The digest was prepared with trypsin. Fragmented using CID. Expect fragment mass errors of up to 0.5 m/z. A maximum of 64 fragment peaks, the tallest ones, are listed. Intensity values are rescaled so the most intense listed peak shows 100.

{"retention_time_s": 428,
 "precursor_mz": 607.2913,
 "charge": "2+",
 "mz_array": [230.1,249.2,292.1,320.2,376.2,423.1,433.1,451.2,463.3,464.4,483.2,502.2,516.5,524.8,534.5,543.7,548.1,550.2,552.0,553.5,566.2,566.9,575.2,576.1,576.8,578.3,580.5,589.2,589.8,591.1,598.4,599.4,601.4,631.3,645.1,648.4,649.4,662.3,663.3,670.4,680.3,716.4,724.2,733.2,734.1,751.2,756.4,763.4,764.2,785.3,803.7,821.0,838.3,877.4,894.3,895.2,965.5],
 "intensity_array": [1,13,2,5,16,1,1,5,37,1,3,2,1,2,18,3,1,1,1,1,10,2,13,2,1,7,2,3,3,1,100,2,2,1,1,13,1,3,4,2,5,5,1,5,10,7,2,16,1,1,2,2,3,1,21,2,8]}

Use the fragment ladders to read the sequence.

Precursor at m/z 607.2913 and 2+, hence neutral mass 1212.568 Da.

y series (read from the C-terminus; start 19.018, water plus a proton):
y1 376.2: +357.2 = K(+229.16)
y2 463.3: +87.1 = S
y3 534.5: +71.2 = A
y4 648.4: +113.9 = N
y5 763.4: +115.0 = D
y6 894.3: +130.9 = M
y7 965.5: +71.2 = A
The last y ion falls 248.1 short of MH+, which corresponds to possibly F + T, or M(+15.99) + T

In the b series, reading runs from the N-terminus and begins at a proton (1.007):
b2 249.2: +248.2 = possibly F + T, or M(+15.99) + T
b3 320.2: +71.0 = A
b4 451.2: +131.0 = M
b5 566.2: +115.0 = D
b6 680.3: +114.1 = N
b7 751.2: +70.9 = A
b8 838.3: +87.1 = S
From the final b ion to the full peptide (MH+, water subtracted): 357.3 = K(+229.16)

Combined: [248.2]AMDNASK[TMT6plex]. These steps give only the mass of each gap.

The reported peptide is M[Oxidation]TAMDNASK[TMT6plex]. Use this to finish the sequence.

248.2: M[Oxidation]T, 248.083 by calculation
Total: 1212.568 Da calculated, 1212.568 Da from the precursor.

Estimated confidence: 0.99
Marked peaks:
376.2 → y1
463.3 → y2
534.5 → y3
648.4 → y4
763.4 → y5
894.3 → y6
965.5 → y7
483.2 → y7++
249.2 → b2
320.2 → b3
451.2 → b4
566.2 → b5
680.3 → b6
751.2 → b7
838.3 → b8
524.8 → y8-H2O++
662.3 → b6-H2O
663.3 → b6-NH3
733.2 → b7-H2O
734.1 → b7-NH3
598.4 → precursor-H2O++
464.4 → y2 isotope
649.4 → y4 isotope
764.2 → y5 isotope
895.2 → y6 isotope